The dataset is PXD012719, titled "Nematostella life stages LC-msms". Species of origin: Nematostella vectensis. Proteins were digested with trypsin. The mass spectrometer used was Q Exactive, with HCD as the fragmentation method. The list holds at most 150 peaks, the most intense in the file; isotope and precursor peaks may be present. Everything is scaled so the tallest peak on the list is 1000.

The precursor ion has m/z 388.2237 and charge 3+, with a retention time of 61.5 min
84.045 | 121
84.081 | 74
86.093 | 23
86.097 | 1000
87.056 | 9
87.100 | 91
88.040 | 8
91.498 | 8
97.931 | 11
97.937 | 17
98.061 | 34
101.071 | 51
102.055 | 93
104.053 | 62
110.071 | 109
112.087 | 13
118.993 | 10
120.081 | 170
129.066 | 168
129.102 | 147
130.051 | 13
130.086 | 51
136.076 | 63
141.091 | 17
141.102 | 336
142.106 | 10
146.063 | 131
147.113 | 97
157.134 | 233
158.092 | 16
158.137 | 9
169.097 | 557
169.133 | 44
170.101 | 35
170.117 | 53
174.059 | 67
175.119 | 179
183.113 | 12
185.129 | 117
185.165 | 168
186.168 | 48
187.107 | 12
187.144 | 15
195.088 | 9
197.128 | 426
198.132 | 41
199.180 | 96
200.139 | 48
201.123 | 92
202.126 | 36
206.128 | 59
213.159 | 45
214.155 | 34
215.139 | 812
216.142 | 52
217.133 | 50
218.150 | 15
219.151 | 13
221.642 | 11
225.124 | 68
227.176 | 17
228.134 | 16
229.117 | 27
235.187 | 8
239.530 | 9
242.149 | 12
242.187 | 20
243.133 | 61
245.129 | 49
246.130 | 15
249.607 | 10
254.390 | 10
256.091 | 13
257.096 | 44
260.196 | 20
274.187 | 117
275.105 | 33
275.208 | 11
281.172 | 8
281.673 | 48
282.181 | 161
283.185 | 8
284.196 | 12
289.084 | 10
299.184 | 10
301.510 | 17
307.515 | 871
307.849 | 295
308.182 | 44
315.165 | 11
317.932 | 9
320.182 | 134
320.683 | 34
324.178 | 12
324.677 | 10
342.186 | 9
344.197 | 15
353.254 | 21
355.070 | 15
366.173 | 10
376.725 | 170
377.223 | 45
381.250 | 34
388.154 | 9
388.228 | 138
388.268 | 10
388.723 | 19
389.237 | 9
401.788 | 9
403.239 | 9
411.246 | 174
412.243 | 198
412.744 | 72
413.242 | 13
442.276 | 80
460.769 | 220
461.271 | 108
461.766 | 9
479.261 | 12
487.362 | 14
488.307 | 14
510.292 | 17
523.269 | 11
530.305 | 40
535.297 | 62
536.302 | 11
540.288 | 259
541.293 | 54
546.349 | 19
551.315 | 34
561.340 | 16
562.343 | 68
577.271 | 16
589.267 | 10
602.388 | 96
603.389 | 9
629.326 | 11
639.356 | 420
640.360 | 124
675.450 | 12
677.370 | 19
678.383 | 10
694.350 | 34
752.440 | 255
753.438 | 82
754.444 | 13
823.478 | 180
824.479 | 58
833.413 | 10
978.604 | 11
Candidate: EIPAIVEHVR (near certain)
Modifications: none; Error: -1.1 ppm; Cleavages seen: 8 of 9; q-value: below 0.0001; Protein: Staphylococcal nuclease domain-containing protein 1 (NEMVEDRAFT_v1g183195, A7RXU0); Protein positions: 184-193; Taxon: Nematostella vectensis; Stretches of unproven order: E1-I2
Annotated peaks:
84.045 → immonium E-H2O
86.097 → immonium L/I
87.100 → immonium L/I 13C
102.055 → a1+
110.071 → immonium H
112.087 → immonium R-NH3
141.102 → PA-CO internal
142.106 → PA-CO internal 13C
157.134 → AI-CO internal
158.092 → y1-NH3+
158.137 → AI-CO internal 13C
169.097 → PA internal
170.101 → PA internal 13C
175.119 → y1+
185.129 → AI internal
185.165 → IV-CO internal
186.168 → IV-CO internal 13C
201.123 → VE-CO internal
206.128 → y3++
213.159 → IV internal
215.139 → a2+
216.142 → a2+ 13C
225.124 → b2-H2O+
229.117 → VE internal
243.133 → b2+
274.187 → y2+
282.181 → IPA internal
283.185 → IPA internal 13C
284.196 → AIV internal
307.515 → y8+++
307.849 → y8+++ 13C
308.182 → y8+++ 13C2
320.182 → y5++
320.683 → y5++ 13C
376.725 → y6++
377.223 → y6++ 13C
381.250 → PAIV internal
403.239 → y7-H2O++
411.246 → y3+
412.243 → y7++
412.744 → y7++ 13C
413.242 → AIVE internal
460.769 → y8++
461.271 → y8++ 13C
479.261 → IVEH internal
510.292 → PAIVE internal
540.288 → y4+
541.293 → y4+ 13C
639.356 → y5+
640.360 → y5+ 13C
752.440 → y6+
753.438 → y6+ 13C
754.444 → y6+ 13C2
823.478 → y7+
824.479 → y7+ 13C